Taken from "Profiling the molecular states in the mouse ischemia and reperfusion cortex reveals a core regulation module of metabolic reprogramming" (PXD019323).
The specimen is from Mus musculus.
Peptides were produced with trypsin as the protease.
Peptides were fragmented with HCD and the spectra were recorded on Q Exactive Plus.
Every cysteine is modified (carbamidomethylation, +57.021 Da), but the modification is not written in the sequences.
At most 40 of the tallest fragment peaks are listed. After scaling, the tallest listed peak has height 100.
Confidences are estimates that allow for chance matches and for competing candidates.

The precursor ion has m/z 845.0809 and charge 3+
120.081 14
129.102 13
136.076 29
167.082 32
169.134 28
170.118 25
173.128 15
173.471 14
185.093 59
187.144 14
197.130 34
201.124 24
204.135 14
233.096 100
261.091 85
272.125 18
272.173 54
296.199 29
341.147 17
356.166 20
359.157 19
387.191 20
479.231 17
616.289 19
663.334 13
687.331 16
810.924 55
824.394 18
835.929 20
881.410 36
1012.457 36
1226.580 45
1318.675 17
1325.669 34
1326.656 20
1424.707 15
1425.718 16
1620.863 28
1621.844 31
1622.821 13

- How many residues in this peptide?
  23 residues long.

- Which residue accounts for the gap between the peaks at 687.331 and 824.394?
  It works out to 137.063, which fits histidine (H) (residue mass 137.059).

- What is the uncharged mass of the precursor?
  That works out to 2532.221 Da: (m/z − 1.00728) × 3.

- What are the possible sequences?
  {"EMLSSTTYPVVVK(+86.04)MGHAHSGMGK": "probable"}

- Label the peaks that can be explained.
  y(2) (204.135) | y(5) (479.231) | y(6) (616.289) | y(7) (687.331) | y(8) (824.394) | y(9) (881.410) | y(10) (1012.457) | y(11) (1226.580) | y(12) (1325.669) | y(12)^2 (663.334) | y(13) (1424.707) | y(15) (1620.863) | y(15)^2 (810.924) | b(2) (261.091) | y(1)-H2O (129.102) | b(3)-H2O (356.166) | a(2) (233.096) | PV-CO internal (169.134) | LS-CO internal (173.128) | PV internal (197.130) | LS internal (201.124) | PVV internal (296.199) | immonium Y (136.076) | y(13) iso1 (1425.718)

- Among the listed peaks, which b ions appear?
  b2.

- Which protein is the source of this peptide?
  Synapsin-1 (Syn1, O88935), residues 257 to 279.